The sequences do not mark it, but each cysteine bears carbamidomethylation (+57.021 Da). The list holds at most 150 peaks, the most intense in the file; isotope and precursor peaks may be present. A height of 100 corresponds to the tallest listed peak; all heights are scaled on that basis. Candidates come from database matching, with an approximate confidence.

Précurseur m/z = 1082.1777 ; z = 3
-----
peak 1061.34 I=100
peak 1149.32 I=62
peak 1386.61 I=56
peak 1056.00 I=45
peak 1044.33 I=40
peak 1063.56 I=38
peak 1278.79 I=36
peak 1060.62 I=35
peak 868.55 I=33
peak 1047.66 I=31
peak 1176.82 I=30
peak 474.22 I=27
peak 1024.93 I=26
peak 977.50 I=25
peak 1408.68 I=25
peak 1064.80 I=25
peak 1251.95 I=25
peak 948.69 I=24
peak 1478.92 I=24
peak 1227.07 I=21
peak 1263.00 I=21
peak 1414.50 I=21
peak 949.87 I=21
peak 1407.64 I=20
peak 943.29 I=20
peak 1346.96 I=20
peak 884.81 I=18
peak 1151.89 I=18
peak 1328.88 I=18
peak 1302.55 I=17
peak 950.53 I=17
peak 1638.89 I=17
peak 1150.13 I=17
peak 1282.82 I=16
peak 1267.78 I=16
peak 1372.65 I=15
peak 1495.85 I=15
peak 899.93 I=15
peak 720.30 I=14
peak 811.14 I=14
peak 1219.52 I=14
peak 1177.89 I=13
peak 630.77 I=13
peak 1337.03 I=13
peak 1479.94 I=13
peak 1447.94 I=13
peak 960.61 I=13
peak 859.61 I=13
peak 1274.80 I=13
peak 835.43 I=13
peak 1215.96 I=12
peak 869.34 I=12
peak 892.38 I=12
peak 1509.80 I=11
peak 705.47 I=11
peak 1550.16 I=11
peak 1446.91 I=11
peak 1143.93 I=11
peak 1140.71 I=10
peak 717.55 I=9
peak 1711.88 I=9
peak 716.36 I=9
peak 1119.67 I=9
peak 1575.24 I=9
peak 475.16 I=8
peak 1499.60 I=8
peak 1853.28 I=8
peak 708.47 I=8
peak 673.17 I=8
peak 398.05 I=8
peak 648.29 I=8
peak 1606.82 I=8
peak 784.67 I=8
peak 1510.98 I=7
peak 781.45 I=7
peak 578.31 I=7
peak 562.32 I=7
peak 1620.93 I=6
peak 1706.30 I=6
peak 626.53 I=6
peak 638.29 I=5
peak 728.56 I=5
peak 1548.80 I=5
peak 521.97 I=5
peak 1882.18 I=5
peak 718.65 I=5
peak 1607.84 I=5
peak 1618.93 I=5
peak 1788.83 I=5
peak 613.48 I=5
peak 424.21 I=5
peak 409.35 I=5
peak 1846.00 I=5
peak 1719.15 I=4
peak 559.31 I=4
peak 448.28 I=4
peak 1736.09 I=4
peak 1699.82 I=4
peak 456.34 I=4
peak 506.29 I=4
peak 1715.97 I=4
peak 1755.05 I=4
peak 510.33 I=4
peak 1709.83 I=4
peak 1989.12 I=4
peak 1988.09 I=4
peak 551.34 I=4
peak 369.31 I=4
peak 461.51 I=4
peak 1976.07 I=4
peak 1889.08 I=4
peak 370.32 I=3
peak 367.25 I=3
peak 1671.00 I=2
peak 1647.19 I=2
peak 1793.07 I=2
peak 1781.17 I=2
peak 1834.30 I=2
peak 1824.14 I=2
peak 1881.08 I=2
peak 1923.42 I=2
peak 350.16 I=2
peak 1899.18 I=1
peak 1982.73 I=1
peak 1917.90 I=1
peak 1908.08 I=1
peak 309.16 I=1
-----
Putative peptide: DTDRDNFLTAEEAKEYGLIDEVM[Oxidation]VPETK
Confidence in the match: 99%
Lower-ranked matches: nothing close
Precursor error: -0.5 ppm; Matched intensity: 38%; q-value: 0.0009; Source protein: ATP-dependent Clp protease proteolytic subunit (clpP, A6QF76); Location: 168-195; Observed mass: 3243.511 Da; Order not shown by the fragments: T2-L8, T9-E11, A13-K14, G17-L18, E21-V22, P25-E26
Interpreted peaks:
456.34 → y4-H2O
474.22 → y4
475.16 → y4 isotope
613.48 → y16+++
720.30 → y6
811.14 → y14-H2O++
859.61 → b15-H2O++
868.55 → b15++
948.69 → y8
977.50 → b8
1044.33 → y27+++
1060.62 → b9-H2O
1063.56 → y9
1149.32 → b20++
1176.82 → y10
1177.89 → y10 isotope
1263.00 → b22++
1278.79 → b11
1337.03 → b23++
1346.96 → y12
1386.61 → b24++
1407.64 → b12
1499.60 → b26++
1509.80 → y13
1510.98 → y13 isotope
1550.16 → b27++
1606.82 → b14
1607.84 → b14 isotope
1620.93 → y14-H2O
1638.89 → y14

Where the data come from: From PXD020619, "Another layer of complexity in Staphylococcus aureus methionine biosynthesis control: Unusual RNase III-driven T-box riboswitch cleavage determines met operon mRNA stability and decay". Sample from Staphylococcus aureus subsp. aureus str. Newman. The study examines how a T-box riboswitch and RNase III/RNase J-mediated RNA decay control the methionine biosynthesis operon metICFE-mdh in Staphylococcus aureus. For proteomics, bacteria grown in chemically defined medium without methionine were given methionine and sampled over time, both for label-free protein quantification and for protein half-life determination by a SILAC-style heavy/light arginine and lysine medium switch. Sample conditions: strain: Newman; material: cells; medium: chemically defined medium without methionine; treatment: methionine addition after methionine deprivation; dose: 10 mM methionine. Proteolysis: trypsin. Fragments were measured at unit resolution, so match them within 0.5 m/z.